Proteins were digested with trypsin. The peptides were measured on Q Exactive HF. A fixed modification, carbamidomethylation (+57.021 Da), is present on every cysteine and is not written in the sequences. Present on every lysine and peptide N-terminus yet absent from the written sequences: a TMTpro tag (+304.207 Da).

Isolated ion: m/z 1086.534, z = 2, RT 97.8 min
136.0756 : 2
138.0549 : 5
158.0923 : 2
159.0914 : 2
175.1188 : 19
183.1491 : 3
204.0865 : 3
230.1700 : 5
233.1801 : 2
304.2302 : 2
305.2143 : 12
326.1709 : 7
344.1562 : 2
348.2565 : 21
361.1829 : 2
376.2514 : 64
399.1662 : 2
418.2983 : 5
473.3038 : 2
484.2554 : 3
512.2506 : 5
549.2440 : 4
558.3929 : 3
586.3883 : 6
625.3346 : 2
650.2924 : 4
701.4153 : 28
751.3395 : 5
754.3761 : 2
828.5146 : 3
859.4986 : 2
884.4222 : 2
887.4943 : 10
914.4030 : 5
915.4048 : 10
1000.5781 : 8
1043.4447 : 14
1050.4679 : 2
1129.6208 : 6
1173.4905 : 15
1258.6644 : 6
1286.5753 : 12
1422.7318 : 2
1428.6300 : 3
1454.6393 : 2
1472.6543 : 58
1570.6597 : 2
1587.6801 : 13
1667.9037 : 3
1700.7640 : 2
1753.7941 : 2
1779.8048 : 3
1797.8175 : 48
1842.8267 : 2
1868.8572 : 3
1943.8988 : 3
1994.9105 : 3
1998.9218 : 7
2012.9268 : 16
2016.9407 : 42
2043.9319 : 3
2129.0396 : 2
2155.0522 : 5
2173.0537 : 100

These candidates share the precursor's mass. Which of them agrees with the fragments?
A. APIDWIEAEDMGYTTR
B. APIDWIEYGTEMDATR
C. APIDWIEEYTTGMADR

C, which is APIDWIEEYTTGMADR. b and y ions that find a matching peak: 9 for A, 9 for B and 15 for C.

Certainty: very high
Interpreted peaks: 136.08 -> imm Y, 158.09 -> y1-NH3, 159.09 -> imm W, 175.12 -> y1, 305.21 -> whole tag, 326.17 -> PID internal, 344.16 -> y3-NH3, 348.26 -> a1, 361.18 -> y3, 376.25 -> b1, 473.30 -> b2, 512.25 -> PIDW internal, 549.24 -> y5, 558.39 -> a3, 586.39 -> b3, 625.33 -> PIDWI internal, 650.29 -> y6, 701.42 -> b4, 751.34 -> y7, 754.38 -> PIDWIE internal, 859.50 -> a5, 887.49 -> b5, 914.40 -> y8, 1000.58 -> b6, 1043.44 -> y9, 1129.62 -> b7, 1258.66 -> b8